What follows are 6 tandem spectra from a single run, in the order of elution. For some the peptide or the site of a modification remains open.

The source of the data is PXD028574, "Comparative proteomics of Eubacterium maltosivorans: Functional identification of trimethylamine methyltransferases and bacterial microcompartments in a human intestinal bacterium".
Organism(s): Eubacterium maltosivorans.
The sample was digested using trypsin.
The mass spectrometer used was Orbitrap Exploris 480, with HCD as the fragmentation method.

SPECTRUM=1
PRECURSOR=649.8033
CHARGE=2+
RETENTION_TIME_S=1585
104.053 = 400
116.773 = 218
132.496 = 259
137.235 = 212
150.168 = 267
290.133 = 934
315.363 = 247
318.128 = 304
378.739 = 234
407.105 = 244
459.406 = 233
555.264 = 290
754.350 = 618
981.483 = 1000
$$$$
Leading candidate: MWGAVAQMYNK, fairly high, 90%
Mods: none
Theoretical neutral mass: 1297.5947 Da
Mass error: -2.1 ppm
Observed mass: 1297.592 Da
Peak labels:
104.053	immonium M
290.133	a(2)
318.128	b(2)
555.264	y(4)
754.350	y(6)
981.483	y(9)

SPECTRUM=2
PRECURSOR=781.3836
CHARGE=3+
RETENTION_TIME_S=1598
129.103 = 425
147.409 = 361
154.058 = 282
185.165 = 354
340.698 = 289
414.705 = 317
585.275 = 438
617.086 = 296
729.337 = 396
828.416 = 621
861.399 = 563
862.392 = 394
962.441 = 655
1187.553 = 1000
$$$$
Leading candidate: IVGGCANNVLVDPQTGEELEER, low, 60%
Observed mass: 2341.129 Da
Peak labels:
185.165	a(2)
585.275	y(10)-H2O 2+
729.337	b(8)
828.416	b(9)
861.399	y(7)
962.441	y(8)
1187.553	y(10)

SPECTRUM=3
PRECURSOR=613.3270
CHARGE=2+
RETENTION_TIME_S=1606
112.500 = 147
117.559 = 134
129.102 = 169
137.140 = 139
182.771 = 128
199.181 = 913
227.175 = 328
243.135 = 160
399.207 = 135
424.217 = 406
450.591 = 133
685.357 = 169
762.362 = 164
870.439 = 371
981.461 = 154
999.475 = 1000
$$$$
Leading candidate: LLEGEFINYK, fairly high, 90%
Mods: none
Theoretical neutral mass: 1224.6390 Da
Mass error: +0.3 ppm
Observed mass: 1224.639 Da
Peak labels:
129.102	y(1)-H2O
199.181	a(2)
227.175	b(2)
243.135	int. LE
424.217	y(3)
870.439	y(7)
981.461	y(8)-H2O
999.475	y(8)

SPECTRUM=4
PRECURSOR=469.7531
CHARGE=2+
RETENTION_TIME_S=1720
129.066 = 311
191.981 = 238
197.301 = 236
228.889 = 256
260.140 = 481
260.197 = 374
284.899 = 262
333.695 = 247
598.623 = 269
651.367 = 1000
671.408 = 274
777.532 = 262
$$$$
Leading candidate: TWDYLLK, fairly high, 90%
Mods: none
Theoretical neutral mass: 937.4909 Da
Mass error: +0.8 ppm
Observed mass: 937.492 Da
Peak labels:
260.140	a(2)
260.197	y(2)
651.367	y(5)

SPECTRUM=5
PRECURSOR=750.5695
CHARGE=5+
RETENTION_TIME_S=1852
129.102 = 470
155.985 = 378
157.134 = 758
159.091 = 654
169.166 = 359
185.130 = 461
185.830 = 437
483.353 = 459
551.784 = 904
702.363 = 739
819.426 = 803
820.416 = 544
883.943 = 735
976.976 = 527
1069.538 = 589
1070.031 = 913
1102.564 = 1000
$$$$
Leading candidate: ALEMKPLETQENQVANWEYATTVPVKDDRMNK, low, 60%
Observed mass: 3747.811 Da
Peak labels:
129.102	y(1)-H2O
157.134	a(2)
159.091	immonium W
185.130	b(2)
551.784	y(9) 2+
702.363	y(12) 2+
819.426	y(14) 2+
883.943	y(15) 2+
976.976	y(16) 2+
1069.538	y(18) 2+
1070.031	y(18) 2+ isotope
1102.564	y(9)

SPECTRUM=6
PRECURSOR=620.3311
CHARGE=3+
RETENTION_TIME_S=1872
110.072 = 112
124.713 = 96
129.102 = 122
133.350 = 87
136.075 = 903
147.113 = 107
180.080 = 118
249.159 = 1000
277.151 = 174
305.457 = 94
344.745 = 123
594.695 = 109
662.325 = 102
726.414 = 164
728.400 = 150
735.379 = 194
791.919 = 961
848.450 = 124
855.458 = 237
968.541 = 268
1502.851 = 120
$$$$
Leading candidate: YILDEEKIESLEHLK, high, 99%
Mods: none
Theoretical neutral mass: 1857.9724 Da
Mass error: -0.5 ppm
Observed mass: 1857.971 Da
Peak labels:
110.072	immonium H
129.102	y(1)-H2O
136.075	immonium Y
147.113	y(1)
249.159	a(2)
277.151	b(2)
726.414	y(6)
735.379	y(12) 2+
791.919	y(13) 2+
855.458	y(7)
968.541	y(8)